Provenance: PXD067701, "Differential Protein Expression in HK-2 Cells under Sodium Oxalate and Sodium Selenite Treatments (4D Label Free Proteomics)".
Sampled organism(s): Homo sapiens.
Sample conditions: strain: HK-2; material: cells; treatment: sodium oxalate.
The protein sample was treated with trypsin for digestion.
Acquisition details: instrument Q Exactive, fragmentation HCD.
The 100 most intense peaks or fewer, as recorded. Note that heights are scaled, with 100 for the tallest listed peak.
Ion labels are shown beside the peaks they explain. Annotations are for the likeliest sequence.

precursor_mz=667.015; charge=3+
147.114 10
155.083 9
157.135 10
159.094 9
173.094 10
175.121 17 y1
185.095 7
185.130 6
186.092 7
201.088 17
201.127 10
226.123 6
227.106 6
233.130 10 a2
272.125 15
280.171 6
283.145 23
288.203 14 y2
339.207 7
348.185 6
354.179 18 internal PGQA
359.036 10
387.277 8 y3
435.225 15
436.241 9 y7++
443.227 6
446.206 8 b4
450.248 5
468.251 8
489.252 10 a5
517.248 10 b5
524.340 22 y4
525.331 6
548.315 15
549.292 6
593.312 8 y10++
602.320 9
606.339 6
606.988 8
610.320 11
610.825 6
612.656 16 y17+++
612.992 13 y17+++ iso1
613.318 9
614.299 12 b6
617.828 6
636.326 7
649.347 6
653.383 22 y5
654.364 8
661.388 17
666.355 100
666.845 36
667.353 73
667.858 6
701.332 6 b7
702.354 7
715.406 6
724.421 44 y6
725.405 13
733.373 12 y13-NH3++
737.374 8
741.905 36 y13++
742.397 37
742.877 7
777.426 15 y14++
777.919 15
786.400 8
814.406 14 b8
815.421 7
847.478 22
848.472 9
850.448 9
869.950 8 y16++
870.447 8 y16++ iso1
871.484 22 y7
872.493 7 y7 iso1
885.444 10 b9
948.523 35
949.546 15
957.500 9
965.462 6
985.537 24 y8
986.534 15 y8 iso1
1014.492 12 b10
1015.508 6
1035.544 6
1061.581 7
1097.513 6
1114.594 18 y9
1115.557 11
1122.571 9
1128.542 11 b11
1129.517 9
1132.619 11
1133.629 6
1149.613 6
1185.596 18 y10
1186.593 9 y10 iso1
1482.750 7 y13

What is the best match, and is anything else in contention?
YPGQAPSLAENFAEHVLR - strong